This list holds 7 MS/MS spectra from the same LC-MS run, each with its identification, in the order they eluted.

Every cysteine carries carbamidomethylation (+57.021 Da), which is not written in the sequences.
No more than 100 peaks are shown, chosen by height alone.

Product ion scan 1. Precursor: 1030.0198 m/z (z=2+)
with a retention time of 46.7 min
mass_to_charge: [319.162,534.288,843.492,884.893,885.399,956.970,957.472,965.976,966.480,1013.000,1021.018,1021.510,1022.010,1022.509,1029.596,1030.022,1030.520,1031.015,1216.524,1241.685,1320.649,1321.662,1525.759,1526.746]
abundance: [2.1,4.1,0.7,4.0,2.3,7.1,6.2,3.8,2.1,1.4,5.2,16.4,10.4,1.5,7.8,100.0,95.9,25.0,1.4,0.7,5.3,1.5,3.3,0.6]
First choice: SNQNTCINQRPLVSKGDK (0.90)
Modifications: only the fixed ones | Theoretical neutral mass: 2058.0276 Da | Bonds covered: 5 of 17 | Organism: Pseudomonas putida | Measured neutral mass: 2058.025 Da
Interpreted peaks: y3 (319.162); y5 (534.288); y8 (843.492); b17(2+) (956.970); b17(2+) M+1 (957.472); p-H2O(2+) (1021.018); p-NH3(2+) (1021.510); p-NH3(2+) M+1 (1022.010); p-NH3(2+) M+2 (1022.509); p(2+) (1030.022); p(2+) M+1 (1030.520); p(2+) M+2 (1031.015); y11 (1241.685); b13 (1525.759)

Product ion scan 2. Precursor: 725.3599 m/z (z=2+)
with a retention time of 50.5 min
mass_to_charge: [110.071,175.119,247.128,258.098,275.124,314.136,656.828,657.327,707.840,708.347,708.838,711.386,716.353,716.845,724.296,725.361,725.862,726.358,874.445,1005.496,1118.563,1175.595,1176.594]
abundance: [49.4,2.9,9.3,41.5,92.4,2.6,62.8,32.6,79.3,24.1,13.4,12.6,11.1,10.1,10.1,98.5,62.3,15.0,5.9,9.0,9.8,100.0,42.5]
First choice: HHGLMYHTIGQR (0.99)
Modifications: none | Theoretical neutral mass: 1448.7095 Da | Bonds covered: 7 of 11 | Organism: Pseudomonas putida | Measured neutral mass: 1448.705 Da
Interpreted peaks: imm. H (110.071); y1 (175.119); a2 (247.128); b2 (275.124); b3-H2O (314.136); y11(2+) (656.828); y11(2+) M+1 (657.327); y6 (711.386); p-H2O(2+) (716.353); p-NH3(2+) (716.845); p(2+) (725.361); p(2+) M+1 (725.862); p(2+) M+2 (726.358); y7 (874.445); y8 (1005.496); y9 (1118.563); y10 (1175.595); y10 M+1 (1176.594)

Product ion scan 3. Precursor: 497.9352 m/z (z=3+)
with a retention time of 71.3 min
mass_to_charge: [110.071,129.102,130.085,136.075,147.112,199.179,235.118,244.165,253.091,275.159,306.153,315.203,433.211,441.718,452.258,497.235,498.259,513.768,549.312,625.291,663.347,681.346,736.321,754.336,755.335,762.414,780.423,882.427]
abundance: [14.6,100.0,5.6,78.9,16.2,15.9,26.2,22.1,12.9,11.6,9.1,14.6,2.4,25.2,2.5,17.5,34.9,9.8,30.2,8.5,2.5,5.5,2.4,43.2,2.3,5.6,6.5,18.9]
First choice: LLDHTTVYPHAPK (0.99)
Modifications: none | Theoretical neutral mass: 1490.7882 Da | Bonds covered: 7 of 12 | Organism: Pseudomonas putida | Measured neutral mass: 1490.784 Da
Interpreted peaks: imm. H (110.071); y1-H2O (129.102); y1-NH3 (130.085); imm. Y (136.075); y1 (147.112); a2 (199.179); internal PH (235.118); y2 (244.165); internal DH (253.091); y5(2+) (275.159); internal PHA (306.153); y3 (315.203); y4 (452.258); y5 (549.312); b6-H2O (663.347); b6 (681.346); b7-H2O (762.414); b7 (780.423)

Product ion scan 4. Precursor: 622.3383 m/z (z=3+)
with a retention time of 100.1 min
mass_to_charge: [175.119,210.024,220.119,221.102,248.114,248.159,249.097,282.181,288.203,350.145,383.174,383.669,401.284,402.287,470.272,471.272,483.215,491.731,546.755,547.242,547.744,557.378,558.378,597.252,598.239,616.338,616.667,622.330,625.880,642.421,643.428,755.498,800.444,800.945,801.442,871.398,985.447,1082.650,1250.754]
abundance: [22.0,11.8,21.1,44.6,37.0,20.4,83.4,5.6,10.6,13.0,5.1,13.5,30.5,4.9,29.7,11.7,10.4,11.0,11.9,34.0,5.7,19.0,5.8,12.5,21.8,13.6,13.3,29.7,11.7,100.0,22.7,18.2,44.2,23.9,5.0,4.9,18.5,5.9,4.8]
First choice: QHPDHPAAQQLPLALTK (0.90)
Modifications: none | Theoretical neutral mass: 1863.9955 Da | Bonds covered: 7 of 16 | Organism: Pseudomonas putida | Measured neutral mass: 1863.993 Da
Interpreted peaks: b2-H2O (248.114); y2 (248.159); b2-NH3 (249.097); internal PLA (282.181); internal HPD (350.145); b7-H2O(2+) (383.174); b7-NH3(2+) (383.669); b9-NH3(2+) (483.215); b9(2+) (491.731); b10-H2O(2+) (546.755); b10-NH3(2+) (547.242); b10-NH3(2+) M+1 (547.744); b5-H2O (597.252); b5-NH3 (598.239); p-H2O(3+) (616.338); y12(2+) (625.880); y6 (642.421); y6 M+1 (643.428); y7 (755.498); y15(2+) (800.444); y15(2+) M+1 (800.945); y15(2+) M+2 (801.442); y10 (1082.650); y12 (1250.754)

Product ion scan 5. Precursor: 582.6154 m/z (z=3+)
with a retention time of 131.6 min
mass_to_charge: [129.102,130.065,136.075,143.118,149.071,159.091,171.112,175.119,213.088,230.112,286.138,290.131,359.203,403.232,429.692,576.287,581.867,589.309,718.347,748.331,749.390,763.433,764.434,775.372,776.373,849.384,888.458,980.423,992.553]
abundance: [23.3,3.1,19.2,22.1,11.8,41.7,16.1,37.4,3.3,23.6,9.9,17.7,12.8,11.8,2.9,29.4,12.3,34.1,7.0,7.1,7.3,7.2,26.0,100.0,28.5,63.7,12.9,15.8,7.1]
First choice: TQKPDQCLGEWIDR (0.99)
Modifications: only the fixed ones | Theoretical neutral mass: 1744.8203 Da | Bonds covered: 7 of 13 | Organism: Pseudomonas putida | Measured neutral mass: 1744.824 Da
Interpreted peaks: internal LG-CO (143.118); imm. W (159.091); internal LG (171.112); y1 (175.119); b2-NH3 (213.088); b2 (230.112); y3 (403.232); b7(2+) (429.692); y4 (589.309); y5 (718.347); y6 (775.372); y6 M+1 (776.373); y7 (888.458)

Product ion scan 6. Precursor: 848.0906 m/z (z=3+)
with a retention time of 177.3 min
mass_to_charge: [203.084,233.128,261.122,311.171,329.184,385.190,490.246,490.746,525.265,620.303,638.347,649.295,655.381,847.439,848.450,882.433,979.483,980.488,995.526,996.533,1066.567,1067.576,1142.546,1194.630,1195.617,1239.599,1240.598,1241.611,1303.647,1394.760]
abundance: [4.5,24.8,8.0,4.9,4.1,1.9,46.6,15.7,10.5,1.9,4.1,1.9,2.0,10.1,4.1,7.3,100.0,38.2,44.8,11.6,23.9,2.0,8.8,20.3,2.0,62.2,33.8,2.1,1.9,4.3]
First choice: GASILNVGSVAGNYPYPGSNVYGGTK (0.90)
Modifications: none | Theoretical neutral mass: 2541.2500 Da | Bonds covered: 7 of 25 | Organism: Pseudomonas putida | Measured neutral mass: 2541.250 Da
Interpreted peaks: internal YP-CO (233.128); internal YP (261.122); b4-H2O (311.171); b4 (329.184); y10(2+) (490.246); y10(2+) M+1 (490.746); y5 (525.265); y12(2+) (620.303); b7-NH3 (638.347); b7 (655.381); y9 (882.433); y10 (979.483); y10 M+1 (980.488); y11 (1142.546); y12 (1239.599); y12 M+1 (1240.598); y12 M+2 (1241.611)

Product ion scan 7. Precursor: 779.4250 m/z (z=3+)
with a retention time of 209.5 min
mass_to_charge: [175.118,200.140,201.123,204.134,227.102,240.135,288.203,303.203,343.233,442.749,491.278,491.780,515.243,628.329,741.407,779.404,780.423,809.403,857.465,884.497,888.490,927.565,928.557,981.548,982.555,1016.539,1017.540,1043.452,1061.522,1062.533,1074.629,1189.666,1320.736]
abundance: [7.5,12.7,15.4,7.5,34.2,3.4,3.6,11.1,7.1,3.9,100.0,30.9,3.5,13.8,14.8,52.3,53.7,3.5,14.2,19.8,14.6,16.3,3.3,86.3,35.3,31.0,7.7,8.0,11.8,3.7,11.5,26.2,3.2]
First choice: MFHVILFQPEIPPNTGNIIR (0.90)
Modifications: none | Theoretical neutral mass: 2335.2511 Da | Bonds covered: 9 of 19 | Organism: Pseudomonas putida | Measured neutral mass: 2335.253 Da
Interpreted peaks: y1 (175.118); internal PE (227.102); y2 (288.203); y8(2+) (442.749); y9(2+) (491.278); y9(2+) M+1 (491.780); b4 (515.243); b5 (628.329); b6 (741.407); y8 (884.497); b7 (888.490); y9 (981.548); y9 M+1 (982.555); b8 (1016.539); b8 M+1 (1017.540); y12 (1320.736)

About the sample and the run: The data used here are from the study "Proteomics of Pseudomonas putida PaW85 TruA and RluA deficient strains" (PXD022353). Species of origin: Pseudomonas putida KT2440. Recorded for this sample: strain: PaW85 (KT2440 isogenic); material: whole cells; genotype: wild type; medium: M9 glucose + casamino acids; time: mid-log phase. The protein sample was treated with trypsin for digestion. Acquisition instrument: LTQ Orbitrap XL.